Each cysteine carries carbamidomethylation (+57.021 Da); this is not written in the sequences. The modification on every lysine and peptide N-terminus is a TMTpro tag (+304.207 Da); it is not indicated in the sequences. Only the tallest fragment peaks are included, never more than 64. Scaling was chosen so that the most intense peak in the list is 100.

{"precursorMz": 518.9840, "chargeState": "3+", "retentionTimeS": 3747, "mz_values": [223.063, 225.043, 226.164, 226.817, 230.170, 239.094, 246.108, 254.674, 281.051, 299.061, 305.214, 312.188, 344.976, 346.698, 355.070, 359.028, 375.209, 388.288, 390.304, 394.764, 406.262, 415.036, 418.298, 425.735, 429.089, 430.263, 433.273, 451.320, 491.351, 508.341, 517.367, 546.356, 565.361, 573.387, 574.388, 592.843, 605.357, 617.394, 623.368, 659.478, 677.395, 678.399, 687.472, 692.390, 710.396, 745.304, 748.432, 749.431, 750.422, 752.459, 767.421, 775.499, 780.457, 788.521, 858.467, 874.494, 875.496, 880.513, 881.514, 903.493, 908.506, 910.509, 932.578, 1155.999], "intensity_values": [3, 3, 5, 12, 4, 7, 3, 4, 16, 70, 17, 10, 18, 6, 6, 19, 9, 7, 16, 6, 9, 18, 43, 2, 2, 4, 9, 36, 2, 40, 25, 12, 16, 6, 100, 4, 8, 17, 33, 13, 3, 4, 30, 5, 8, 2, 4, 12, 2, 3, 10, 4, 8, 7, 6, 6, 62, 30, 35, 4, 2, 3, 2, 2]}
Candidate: IVGITGSN(deam)GK, 99%
Modified residues: deamidation on N8; Calculated monoisotopic mass: 1553.9274 Da; Precursor mass error: +1.8 ppm; Bonds covered: 9 of 9; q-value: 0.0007; Protein match: UDP-N-acetylmuramoyl-tripeptide--D-alanyl-D-alanine ligase (murF, Q6MIF5); Location: 109-118; Species: Bdellovibrio bacteriovorus
Peak assignments: 451.32 is y1, 226.16 is y1 2+, 508.34 is y2, 254.67 is y2 2+, 623.37 is y3, 312.19 is y3 2+, 710.40 is y4, 767.42 is y5, 418.30 is b1, 517.37 is b2, 574.39 is b3, 687.47 is b4, 788.52 is b5, 932.58 is b7, 605.36 is y3-H2O, 692.39 is y4-H2O, 346.70 is y4-H2O 2+, 375.21 is y5-H2O 2+, 425.74 is y6-H2O 2+, 390.30 is a1, 659.48 is a4, 246.11 is int. TGS, 305.21 is whole tag

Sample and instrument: Digestion of the proteins employed trypsin. Recorded on Orbitrap Fusion Lumos.